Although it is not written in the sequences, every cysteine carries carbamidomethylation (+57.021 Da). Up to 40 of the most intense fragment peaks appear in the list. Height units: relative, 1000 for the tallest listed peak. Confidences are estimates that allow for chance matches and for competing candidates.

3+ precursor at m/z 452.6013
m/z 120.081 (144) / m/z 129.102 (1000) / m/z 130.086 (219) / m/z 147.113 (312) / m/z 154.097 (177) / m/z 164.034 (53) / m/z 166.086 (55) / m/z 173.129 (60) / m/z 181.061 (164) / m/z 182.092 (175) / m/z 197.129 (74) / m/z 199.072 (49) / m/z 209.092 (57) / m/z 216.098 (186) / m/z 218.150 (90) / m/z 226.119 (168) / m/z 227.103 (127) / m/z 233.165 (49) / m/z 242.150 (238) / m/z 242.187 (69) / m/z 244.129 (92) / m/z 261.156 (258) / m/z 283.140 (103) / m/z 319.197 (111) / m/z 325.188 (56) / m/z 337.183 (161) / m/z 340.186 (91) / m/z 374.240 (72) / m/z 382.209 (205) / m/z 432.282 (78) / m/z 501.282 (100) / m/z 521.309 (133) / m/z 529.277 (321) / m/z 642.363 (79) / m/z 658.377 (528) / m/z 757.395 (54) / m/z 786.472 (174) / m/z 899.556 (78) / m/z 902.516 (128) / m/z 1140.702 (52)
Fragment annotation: 147.113 y(1); 218.150 y(2); 319.197 y(3); 432.282 y(4); 658.377 y(6); 786.472 y(7); 899.556 y(8); 1140.702 y(11); 216.098 b(2); 129.102 y(1)-H2O; 130.086 y(1)-NH3; 199.072 b(2)-NH3; 242.150 int GAL; 340.186 int PEI
First choice: SQGALLKPEITAK
Confidence: 99%
Error: +0.0 ppm
Bond coverage: 8 of 12
Measured neutral mass: 1354.782 Da

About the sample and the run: Species listed for the study: Spodoptera frugiperda and Trichoplusia ni. The sample: strain: Sf21; material: cells; extract: tryptic peptides, high pH reversed-phase prefractionated; method: MaxQuant Andromeda peak list, HCD FTMS. Protein cleavage by trypsin. The software merged each recognised isotope cluster into one peak at charge 1.